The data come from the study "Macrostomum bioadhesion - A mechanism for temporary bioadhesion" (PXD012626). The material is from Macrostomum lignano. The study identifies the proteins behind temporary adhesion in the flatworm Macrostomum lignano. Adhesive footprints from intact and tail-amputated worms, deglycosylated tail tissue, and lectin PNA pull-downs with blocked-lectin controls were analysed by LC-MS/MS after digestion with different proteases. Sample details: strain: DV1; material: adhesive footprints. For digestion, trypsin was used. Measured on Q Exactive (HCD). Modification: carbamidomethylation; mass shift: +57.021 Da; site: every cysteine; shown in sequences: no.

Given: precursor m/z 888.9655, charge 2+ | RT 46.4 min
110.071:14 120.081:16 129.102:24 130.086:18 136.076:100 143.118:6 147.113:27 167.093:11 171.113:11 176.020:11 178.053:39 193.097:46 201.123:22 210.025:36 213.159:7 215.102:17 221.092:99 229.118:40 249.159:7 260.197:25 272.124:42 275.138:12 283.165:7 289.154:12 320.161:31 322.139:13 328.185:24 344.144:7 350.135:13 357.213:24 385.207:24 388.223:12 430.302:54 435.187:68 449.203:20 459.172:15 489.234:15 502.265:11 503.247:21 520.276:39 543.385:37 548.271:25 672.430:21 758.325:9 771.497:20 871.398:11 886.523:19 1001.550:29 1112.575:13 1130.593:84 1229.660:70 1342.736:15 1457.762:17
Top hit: YGVDLVEDDVELGLLK
Match confidence: secure
Modifications: none
Formula: C80H129N17O28
Mass error: -1.6 ppm
Share of listed intensity explained: 78%
Cleavages seen: 13 of 15
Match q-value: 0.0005
Precursor neutral mass: 1775.916 Da
Order not fixed by the main ion series: Y1-G2, G13-L14
Fragment ions:
147.113	y1
260.197	y2
430.302	y4
543.385	y5
672.430	y6
771.497	y7
886.523	y8
1001.550	y9
1130.593	y10
1229.660	y11
1342.736	y12
1457.762	y13
221.092	b2
320.161	b3
435.187	b4
548.271	b5
129.102	y1-H2O
130.086	y1-NH3
1112.575	y10-H2O
193.097	a2
520.276	a5
143.118	int LG-CO
171.113	int LG
201.123	int DL-CO
213.159	int LV
215.102	int VD
229.118	int DL
272.124	int GVD
328.185	int VDL
344.144	int VED
385.207	int GVDL
459.172	int VEDD
136.076	immonium Y